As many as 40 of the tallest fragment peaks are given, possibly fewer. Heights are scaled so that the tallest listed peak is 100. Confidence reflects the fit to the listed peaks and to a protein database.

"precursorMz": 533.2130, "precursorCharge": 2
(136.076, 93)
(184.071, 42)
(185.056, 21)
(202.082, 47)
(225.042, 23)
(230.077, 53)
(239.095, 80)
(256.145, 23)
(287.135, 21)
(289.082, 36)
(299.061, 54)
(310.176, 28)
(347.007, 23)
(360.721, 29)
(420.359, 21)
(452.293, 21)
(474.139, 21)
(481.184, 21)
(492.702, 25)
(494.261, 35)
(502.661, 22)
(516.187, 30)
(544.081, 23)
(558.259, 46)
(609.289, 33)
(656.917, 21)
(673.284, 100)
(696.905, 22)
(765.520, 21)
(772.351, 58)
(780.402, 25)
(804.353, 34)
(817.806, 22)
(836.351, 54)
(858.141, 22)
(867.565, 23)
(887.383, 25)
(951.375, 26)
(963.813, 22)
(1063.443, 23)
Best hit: NDYDTM[+15.9949]YK 99%
Mods: oxidation on M6
Mass error: -0.6 ppm
Explained intensity: 44%
Backbone bonds with an ion: 5 of 7
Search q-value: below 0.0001
Protein: Acetyl-coenzyme A synthetase (CHLRE_07g353450v5, A8JFR9)
Measured neutral mass: 1064.411 Da
Fragment assignments: 136.076: imm Y, 202.082: a2, 230.077: b2, 310.176: y2, 494.261: y4-CH4SO, 558.259: y4, 609.289: y5-CH4SO, 673.284: y5, 772.351: y6-CH4SO, 836.351: y6, 887.383: y7-CH4SO, 951.375: y7

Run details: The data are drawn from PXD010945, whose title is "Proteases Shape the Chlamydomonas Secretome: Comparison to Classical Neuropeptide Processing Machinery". Organism: Chlamydomonas reinhardtii. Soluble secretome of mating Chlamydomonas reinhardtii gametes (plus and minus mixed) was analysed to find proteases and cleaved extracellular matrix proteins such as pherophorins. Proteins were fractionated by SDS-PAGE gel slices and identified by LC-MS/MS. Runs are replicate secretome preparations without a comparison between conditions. Recorded for this sample: material: soluble secretome of mating gametes; extract: SDS-PAGE gel slice, tryptic digest. Cleavage enzyme: trypsin. Note that the instrument was Orbitrap Fusion.